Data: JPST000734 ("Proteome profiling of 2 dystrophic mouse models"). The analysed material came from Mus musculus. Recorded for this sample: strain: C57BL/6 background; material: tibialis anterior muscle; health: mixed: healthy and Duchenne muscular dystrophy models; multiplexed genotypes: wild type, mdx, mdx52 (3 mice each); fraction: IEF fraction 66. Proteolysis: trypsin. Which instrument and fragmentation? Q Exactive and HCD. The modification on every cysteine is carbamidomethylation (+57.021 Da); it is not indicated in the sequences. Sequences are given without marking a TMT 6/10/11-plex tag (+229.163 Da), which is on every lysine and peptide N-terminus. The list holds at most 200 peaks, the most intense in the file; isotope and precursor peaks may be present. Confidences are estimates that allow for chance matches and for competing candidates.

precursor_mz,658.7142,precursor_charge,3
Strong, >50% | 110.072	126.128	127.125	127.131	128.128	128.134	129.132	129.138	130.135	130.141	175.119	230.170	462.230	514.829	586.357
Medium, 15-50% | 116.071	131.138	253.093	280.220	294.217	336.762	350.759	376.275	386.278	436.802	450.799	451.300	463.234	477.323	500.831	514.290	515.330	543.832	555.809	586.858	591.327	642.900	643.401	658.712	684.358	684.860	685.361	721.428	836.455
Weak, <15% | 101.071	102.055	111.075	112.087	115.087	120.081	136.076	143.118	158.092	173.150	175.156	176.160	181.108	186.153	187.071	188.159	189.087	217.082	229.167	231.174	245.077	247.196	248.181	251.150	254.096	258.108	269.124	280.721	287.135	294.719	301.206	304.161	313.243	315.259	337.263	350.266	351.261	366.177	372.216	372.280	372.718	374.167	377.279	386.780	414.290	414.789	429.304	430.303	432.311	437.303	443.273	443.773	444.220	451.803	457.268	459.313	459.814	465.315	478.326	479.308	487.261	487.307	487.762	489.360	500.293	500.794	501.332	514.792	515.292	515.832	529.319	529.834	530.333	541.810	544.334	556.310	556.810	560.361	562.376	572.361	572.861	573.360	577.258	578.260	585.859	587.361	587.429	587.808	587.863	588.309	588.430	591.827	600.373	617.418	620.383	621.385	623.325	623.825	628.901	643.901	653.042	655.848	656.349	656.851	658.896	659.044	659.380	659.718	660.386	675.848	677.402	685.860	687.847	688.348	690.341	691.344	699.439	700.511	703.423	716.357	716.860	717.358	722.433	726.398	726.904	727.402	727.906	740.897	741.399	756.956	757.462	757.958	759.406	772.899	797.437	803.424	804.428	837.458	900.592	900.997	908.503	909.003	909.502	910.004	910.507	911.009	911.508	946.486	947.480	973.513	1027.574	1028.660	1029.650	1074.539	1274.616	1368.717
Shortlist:
- KIAEQE(+14.02)LLDASER | high, 90%
Modifications: methylation on E6 | Elemental formula: C80[13C]8H150N20[15N]2O28 | Theoretical neutral mass: 1973.1199 Da | Intensity explained: 55% | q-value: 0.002 | Measured neutral mass: 1973.121 Da | Residues the ladder does not order: A10-S11
Fragment ions:
y1+: 175.119
y2+: 304.161
y4+: 462.230
y5+: 577.258
y6+: 690.341
y7+: 803.424
y8+: 946.486
y9+: 1074.539
y11+: 1274.616
b1+: 587.429
b1++: 294.217
b2+: 700.511
b2++: 350.759
b3++: 386.278
b4+: 900.592
b4++: 450.799
b5++: 514.829
b6++: 586.357
b7++: 642.900
b8++: 699.439
b9++: 756.956
y1-NH3+: 158.092
y2-NH3+: 287.135
y3-NH3+: 374.167
y4-H2O+: 444.220
parent-NH3+++: 653.042
parent+++: 658.712
imm. Q: 101.071
imm. E: 102.055
imm. R-NH3: 112.087
whole tag: 230.170
reporter ion: 126.128
reporter ion: 127.125
reporter ion: 127.131
reporter ion: 128.128
reporter ion: 128.134
reporter ion: 129.132
reporter ion: 129.138
reporter ion: 130.135
reporter ion: 130.141
reporter ion: 131.138
whole tag isotope: 231.174
b1++ isotope: 294.719
b2++ isotope: 351.261
b3++ isotope: 386.780
b4++ isotope: 451.300
b4++ 2nd isotope: 451.803
y4+ isotope: 463.234
b5++ isotope: 515.330
b5++ 2nd isotope: 515.832
y5+ isotope: 578.260
b6++ isotope: 586.858
b6++ 2nd isotope: 587.361
b6++ 3rd isotope: 587.863
b7++ isotope: 643.401
b7++ 2nd isotope: 643.901
parent+++ isotope: 659.044
parent+++ 2nd isotope: 659.380
parent+++ 3rd isotope: 659.718
y6+ isotope: 691.344
b9++ isotope: 757.462
b9++ 2nd isotope: 757.958
y7+ isotope: 804.428